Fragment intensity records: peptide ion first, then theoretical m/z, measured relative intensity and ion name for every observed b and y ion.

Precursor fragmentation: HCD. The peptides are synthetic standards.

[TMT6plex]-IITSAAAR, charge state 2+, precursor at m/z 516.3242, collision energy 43
175.119 Th, 100 <y1>
246.156 Th, 3 <y2>
317.193 Th, 3 <y3>
343.254 Th, 13 <b1>
388.230 Th, 2 <y4>
456.338 Th, 6 <b2>
475.262 Th, 2 <y5>
557.386 Th, 4 <b3>
576.310 Th, 7 <y6>
644.418 Th, 9 <b4>
689.394 Th, 11 <y7>
715.455 Th, 12 <b5>
786.492 Th, 5 <b6>
857.529 Th, 2 <b7>

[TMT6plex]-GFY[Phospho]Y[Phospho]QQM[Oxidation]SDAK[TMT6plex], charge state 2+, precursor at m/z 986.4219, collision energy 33
287.192 Th, 14 <b1>
376.276 Th, 35 <y1>
434.260 Th, 17 <b2>
447.313 Th, 100 <y2>
562.340 Th, 13 <y3>
677.290 Th, 10 <b3>
796.407 Th, 5 <y5>
920.319 Th, 7 <b4>
924.466 Th, 4 <y6>
1048.378 Th, 13 <b5>
1176.437 Th, 14 <b6>
1295.554 Th, 4 <y8>
1323.472 Th, 3 <b7>
1525.531 Th, 11 <b9>
1596.568 Th, 3 <b10>

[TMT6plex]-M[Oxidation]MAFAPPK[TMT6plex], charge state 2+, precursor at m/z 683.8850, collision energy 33
376.276 Th, 34 <y1>
377.206 Th, 4 <b1>
473.328 Th, 17 <y2>
508.246 Th, 8 <b2>
570.381 Th, 100 <y3>
579.283 Th, 9 <b3>
641.418 Th, 26 <y4>
726.352 Th, 15 <b4>
788.487 Th, 7 <y5>
797.389 Th, 27 <b5>
859.524 Th, 7 <y6>
990.564 Th, 2 <y7>
991.494 Th, 3 <b7>

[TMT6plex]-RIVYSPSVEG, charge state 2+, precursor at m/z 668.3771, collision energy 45
205.082 Th, 16 <y2>
304.150 Th, 6 <y3>
386.271 Th, 100 <b1>
424.763 Th, 98 <b5++>
473.290 Th, 59 <b6++>
488.235 Th, 6 <y5>
499.355 Th, 24 <b2>
516.806 Th, 88 <b7++>
566.340 Th, 4 <b8++>
598.424 Th, 37 <b3>
630.861 Th, 2 <b9++>
761.487 Th, 33 <b4>
848.519 Th, 53 <b5>
945.572 Th, 6 <b6>
1032.604 Th, 35 <b7>

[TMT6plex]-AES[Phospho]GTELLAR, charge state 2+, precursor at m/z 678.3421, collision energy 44
175.119 Th, 100 <y1>
246.156 Th, 17 <y2>
301.207 Th, 32 <b1>
359.240 Th, 8 <y3>
430.250 Th, 24 <b2>
472.324 Th, 30 <y4>
601.367 Th, 5 <y5>
702.414 Th, 2 <y6>
755.317 Th, 1 <b5>
759.436 Th, 6 <y7>
884.360 Th, 2 <b6>

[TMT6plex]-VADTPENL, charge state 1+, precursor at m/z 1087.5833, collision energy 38
246.145 Th, 2 <y2>
329.239 Th, 30 <b1>
400.276 Th, 17 <b2>
472.240 Th, 4 <y4>
515.303 Th, 100 <b3>
616.350 Th, 17 <b4>
713.403 Th, 1 <b5>
842.446 Th, 4 <b6>
956.489 Th, 2 <b7>

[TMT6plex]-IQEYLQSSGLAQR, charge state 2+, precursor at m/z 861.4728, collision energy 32
175.119 Th, 70 <y1>
303.178 Th, 6 <y2>
343.254 Th, 100 <b1>
374.215 Th, 10 <y3>
471.313 Th, 50 <b2>
487.299 Th, 3 <y4>
544.320 Th, 11 <y5>
600.355 Th, 64 <b3>
631.352 Th, 12 <y6>
718.384 Th, 24 <y7>
763.419 Th, 45 <b4>
846.443 Th, 43 <y8>
876.503 Th, 38 <b5>
959.527 Th, 31 <y9>
1004.561 Th, 34 <b6>
1091.593 Th, 13 <b7>
1122.590 Th, 50 <y10>
1178.625 Th, 8 <b8>
1235.647 Th, 23 <b9>
1251.633 Th, 36 <y11>
1348.731 Th, 18 <b10>
1379.691 Th, 95 <y12>
1419.768 Th, 16 <b11>
1547.827 Th, 23 <b12>

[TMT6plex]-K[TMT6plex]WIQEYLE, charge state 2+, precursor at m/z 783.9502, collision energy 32
148.060 Th, 2 <y1>
261.145 Th, 7 <y2>
424.208 Th, 1 <y3>
507.829 Th, 24 <b4++>
572.350 Th, 100 <b5++>
587.428 Th, 7 <b1>
653.882 Th, 97 <b6++>
710.424 Th, 46 <b7++>
773.507 Th, 5 <b2>
886.591 Th, 6 <b3>
1014.650 Th, 4 <b4>
1143.693 Th, 6 <b5>
1306.756 Th, 2 <b6>

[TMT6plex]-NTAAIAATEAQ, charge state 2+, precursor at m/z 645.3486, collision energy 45
147.076 Th, 31 <y1>
218.114 Th, 11 <y2>
344.213 Th, 11 <b1>
445.261 Th, 18 <b2>
516.298 Th, 40 <b3>
587.335 Th, 100 <b4>
700.419 Th, 34 <b5>
771.456 Th, 14 <b6>
842.493 Th, 3 <b7>

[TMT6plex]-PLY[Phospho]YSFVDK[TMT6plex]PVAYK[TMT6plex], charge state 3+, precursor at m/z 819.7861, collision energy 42
376.276 Th, 100 <y1>
440.307 Th, 41 <b2>
539.339 Th, 31 <y2>
582.381 Th, 59 <y6++>
610.376 Th, 45 <y3>
683.337 Th, 23 <b3>
689.429 Th, 5 <y8++>
709.445 Th, 13 <y4>
806.497 Th, 70 <y5>
826.430 Th, 8 <b9++>
846.400 Th, 11 <b4>
924.491 Th, 6 <b11++>
933.432 Th, 7 <b5>
1163.755 Th, 6 <y6>
1179.569 Th, 10 <b7>
1294.596 Th, 21 <b8>

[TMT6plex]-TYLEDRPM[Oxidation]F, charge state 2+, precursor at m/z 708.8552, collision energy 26
331.218 Th, 33 <b1>
410.174 Th, 50 <y3>
494.281 Th, 20 <b2>
504.272 Th, 75 <b6++>
566.276 Th, 64 <y4>
607.365 Th, 25 <b3>
626.316 Th, 18 <b8++>
681.302 Th, 59 <y5>
736.408 Th, 97 <b4>
810.345 Th, 11 <y6>
851.435 Th, 100 <b5>
923.429 Th, 11 <y7>
1007.536 Th, 16 <b6>
1086.492 Th, 27 <y8>